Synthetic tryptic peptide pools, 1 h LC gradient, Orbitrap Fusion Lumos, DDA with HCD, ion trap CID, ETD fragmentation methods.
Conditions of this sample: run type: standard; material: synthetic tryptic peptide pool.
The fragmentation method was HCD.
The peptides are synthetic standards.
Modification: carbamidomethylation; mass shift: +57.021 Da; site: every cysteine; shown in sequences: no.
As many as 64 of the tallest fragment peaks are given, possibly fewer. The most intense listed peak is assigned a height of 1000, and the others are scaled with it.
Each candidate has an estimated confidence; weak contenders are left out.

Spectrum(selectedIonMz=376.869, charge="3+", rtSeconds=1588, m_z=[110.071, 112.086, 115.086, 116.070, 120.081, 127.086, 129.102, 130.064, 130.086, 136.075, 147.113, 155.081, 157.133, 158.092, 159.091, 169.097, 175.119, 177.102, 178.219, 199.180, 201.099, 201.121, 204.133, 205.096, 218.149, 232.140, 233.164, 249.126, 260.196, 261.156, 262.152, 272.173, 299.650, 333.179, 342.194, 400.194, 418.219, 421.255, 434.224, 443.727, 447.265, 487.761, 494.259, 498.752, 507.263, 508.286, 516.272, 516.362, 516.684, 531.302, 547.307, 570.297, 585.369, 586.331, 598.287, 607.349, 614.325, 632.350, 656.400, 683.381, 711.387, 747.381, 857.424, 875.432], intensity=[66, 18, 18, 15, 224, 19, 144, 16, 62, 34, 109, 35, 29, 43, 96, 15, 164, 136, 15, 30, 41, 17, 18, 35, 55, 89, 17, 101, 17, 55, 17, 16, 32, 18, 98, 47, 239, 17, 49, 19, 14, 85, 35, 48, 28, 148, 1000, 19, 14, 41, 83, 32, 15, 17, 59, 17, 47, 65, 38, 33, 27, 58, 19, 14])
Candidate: PGARDTLWGR
Confidence: almost certain
Mods: none
Monoisotopic mass: 1127.5836 Da
Intensity explained: 54%
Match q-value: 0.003
Termini: one end was not made by the enzyme
Stretches of unproven order: A3-R4
What each peak is: 175.119 y1 | 232.140 y2 | 418.219 y3 | 531.302 y4 | 632.350 y5 | 747.381 y6 | 487.761 y8++ | 516.272 y9++ | 155.081 b2 | 249.126 b5++ | 598.287 b6 | 299.650 b6++ | 158.092 y1-NH3 | 201.099 y3-NH3++ | 443.727 y7-NH3++ | 507.263 y9-H2O++ | 127.086 a2 | 570.297 a6 | 400.194 int(GARD) | 112.086 imm(R-NH3) | 159.091 imm(W)